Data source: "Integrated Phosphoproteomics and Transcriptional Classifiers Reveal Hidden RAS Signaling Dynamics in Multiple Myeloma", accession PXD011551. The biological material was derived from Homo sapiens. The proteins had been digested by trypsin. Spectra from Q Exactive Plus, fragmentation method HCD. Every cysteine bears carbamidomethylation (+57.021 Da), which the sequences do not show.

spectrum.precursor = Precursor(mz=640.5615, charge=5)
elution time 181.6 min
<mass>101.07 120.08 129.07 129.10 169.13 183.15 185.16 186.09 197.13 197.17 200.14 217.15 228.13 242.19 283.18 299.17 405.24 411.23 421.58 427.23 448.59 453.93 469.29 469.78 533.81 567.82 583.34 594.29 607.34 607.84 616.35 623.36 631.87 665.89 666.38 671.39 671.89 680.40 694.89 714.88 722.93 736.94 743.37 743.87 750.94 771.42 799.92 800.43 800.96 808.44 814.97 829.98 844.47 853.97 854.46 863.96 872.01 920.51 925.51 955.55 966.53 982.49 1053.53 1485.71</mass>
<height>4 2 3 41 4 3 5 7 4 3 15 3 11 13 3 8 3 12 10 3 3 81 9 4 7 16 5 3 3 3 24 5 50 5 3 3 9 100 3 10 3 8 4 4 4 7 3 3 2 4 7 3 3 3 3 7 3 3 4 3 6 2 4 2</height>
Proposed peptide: LKPGKS(+79.97)LPLGVEELGQLPPVEGPGGRPLRK
Estimated probability: 90%
Elemental formula: C141H241N40O42P
Monoisotopic mass: 3197.7690 Da
Error: +0.7 ppm
Matched intensity: 73%
Bonds covered: 10 of 29
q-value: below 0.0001
Protein's organism: Homo sapiens
Neutral mass: 3197.771 Da
Order not fixed by the main ion series: L1-K2, P3-E13, G22-K30
Identified fragments: 469.29 is y9(2+) | 533.81 is y10(2+) | 583.34 is y11(2+) | 631.87 is y12(2+) | 421.58 is y12(3+) | 680.40 is y13(2+) | 453.93 is y13(3+) | 736.94 is y14(2+) | 800.96 is y15(2+) | 242.19 is b2 | 714.88 is b13(2+) | 771.42 is b14(2+) | 799.92 is b15(2+) | 863.96 is b16(2+) | 920.51 is b17(2+) | 129.10 is y1-H2O | 200.14 is y3-NH3(2+) | 623.36 is y12-NH3(2+) | 671.39 is y13-H2O(2+) | 671.89 is y13-NH3(2+) | 665.89 is b13-H3PO4(2+) | 750.94 is b15-H3PO4(2+) | 814.97 is b16-H3PO4(2+) | 169.13 is internal PV-CO | 186.09 is internal GQ | 197.13 is internal PV | 283.18 is internal KPG | 299.17 is internal LGQ | 101.07 is imm(Q) | 800.43 is b15(2+) isotope